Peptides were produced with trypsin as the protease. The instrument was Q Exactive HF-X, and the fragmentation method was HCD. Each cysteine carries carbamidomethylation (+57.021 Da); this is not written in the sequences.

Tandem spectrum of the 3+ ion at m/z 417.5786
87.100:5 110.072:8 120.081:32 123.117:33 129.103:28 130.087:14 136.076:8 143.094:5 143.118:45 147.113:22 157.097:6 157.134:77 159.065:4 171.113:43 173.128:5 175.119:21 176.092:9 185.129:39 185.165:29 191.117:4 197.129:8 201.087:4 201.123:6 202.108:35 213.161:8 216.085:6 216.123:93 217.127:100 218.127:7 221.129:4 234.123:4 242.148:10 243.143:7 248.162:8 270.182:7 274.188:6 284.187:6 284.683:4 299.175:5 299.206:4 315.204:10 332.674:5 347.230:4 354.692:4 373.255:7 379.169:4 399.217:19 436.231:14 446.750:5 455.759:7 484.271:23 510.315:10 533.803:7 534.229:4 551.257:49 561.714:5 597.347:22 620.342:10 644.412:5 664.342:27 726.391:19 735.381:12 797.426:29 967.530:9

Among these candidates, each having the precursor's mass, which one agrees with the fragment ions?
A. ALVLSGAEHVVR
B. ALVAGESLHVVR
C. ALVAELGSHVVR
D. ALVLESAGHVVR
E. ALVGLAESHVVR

ALVGLAESHVVR, listed as E. Compare the matched b and y ions: 8 for A, 8 for B, 10 for C, 8 for D and 14 for E.

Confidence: 0.99
Peak assignments: 110.072 imm(H), 157.134 a2, 175.119 y1, 185.129 b2, 242.148 GLA internal, 270.182 LVG internal, 274.188 y2, 299.175 y5 2+, 354.692 y6-H2O 2+, 373.255 y3, 399.217 y7 2+, 446.750 y8-H2O 2+, 455.759 y8 2+, 484.271 y9 2+, 510.315 y4, 533.803 y10 2+, 597.347 y5, 726.391 y6, 797.426 y7, 967.530 y9